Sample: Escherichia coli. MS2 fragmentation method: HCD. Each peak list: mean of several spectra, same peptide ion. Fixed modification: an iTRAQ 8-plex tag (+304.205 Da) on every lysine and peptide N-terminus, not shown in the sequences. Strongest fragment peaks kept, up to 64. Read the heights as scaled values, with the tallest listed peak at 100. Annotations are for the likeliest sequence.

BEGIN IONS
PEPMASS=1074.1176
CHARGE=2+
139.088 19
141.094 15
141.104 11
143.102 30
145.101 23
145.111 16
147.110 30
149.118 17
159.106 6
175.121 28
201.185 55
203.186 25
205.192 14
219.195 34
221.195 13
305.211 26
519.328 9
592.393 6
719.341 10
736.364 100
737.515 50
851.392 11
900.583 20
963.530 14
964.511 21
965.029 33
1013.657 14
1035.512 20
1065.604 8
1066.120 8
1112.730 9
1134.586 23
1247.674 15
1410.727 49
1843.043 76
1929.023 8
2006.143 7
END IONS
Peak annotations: y1 175.121; y7 736.364; y8 851.392; y10 1035.512; y11 1134.586; y12 1247.674; y13 1410.727; b1 737.515; b2 900.583; b3 1013.657; b4 1112.730; y7-NH3 719.341; p-NH3++ 1065.604; tag ion 305.211; p-NH3++ isotope 1066.120
Candidate: KYIVALDQGTTSSR [high]
Theoretical neutral mass: 2146.2207 Da; Explained intensity: 45%; Protein: Glycerol kinase (glpK, P0A6F3); Residues: 5-18; Species: Escherichia coli; Residues whose order the peaks leave open: A5-L6, Q8-S13